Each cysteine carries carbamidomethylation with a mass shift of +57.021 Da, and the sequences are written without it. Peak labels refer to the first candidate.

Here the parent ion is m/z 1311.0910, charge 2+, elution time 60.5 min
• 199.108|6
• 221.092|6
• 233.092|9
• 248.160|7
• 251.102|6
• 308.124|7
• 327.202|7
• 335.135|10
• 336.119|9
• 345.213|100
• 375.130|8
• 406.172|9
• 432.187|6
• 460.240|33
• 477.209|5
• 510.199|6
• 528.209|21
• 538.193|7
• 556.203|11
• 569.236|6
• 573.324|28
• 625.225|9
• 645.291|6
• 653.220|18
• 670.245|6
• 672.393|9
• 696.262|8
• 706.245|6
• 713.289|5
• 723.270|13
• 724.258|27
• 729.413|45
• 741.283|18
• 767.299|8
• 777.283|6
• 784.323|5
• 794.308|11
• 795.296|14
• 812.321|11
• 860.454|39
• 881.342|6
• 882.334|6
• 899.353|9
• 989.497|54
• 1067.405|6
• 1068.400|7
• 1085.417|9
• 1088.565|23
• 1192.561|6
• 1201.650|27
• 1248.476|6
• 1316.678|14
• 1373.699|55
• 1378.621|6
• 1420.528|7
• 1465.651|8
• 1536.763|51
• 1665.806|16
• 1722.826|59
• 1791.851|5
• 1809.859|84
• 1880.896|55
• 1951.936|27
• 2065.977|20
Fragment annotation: 248.16 y2 +TK, 345.21 y3 +P, 460.24 y4 +D, 573.32 y5 +L, 672.39 y6 +V, 729.41 y7 +G, 860.45 y8 +M, 989.50 y9 +E, 1088.57 y10 +V, 1201.65 y11 +L, 1316.68 y12 +D, 1373.70 y13 +G, 1536.76 y14 +Y, 1665.81 y15 +E, 1722.83 y16 +G, 1809.86 y17 +S, 1880.90 y18 +A, 1951.94 y19 +A, 2065.98 y20 +N, 336.12 b3 +GN(+0.98)Y, 556.20 b5 +GY, 670.25 b6 +N, 741.28 b7 +A, 812.32 b8 +A, 899.35 b9 +S, 1085.42 b11 +GE, 1248.48 b12 +Y, 1420.53 b14 +GD, 327.20 y3-H2O, 1791.85 y17-H2O, 375.13 b4-H2O, 538.19 b5-H2O, 653.22 b6-NH3, 723.27 b7-H2O, 724.26 b7-NH3, 794.31 b8-H2O, 795.30 b8-NH3, 881.34 b9-H2O, 882.33 b9-NH3, 1067.41 b11-H2O, 1068.40 b11-NH3, 308.12 a3, 528.21 a5, 713.29 a7, 784.32 a8, 199.11 internal PT, 221.09 internal YG, 335.14 internal GYN, 406.17 internal GYNA
Putative peptide: GN(+0.98)YGYNAASGEYGDLVEMGVLDPTK [fairly confident]
Chemical formula: C114H169N27O42S
Monoisotopic mass: 2620.1639 Da
Bonds covered: 20 of 24
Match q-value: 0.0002
Species: Cupriavidus necator

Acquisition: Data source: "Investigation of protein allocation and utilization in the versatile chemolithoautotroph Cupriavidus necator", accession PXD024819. The sample was prepared from Cupriavidus necator H16. Digestion enzyme: trypsin. MS/MS on Q Exactive HF, fragmentation by HCD.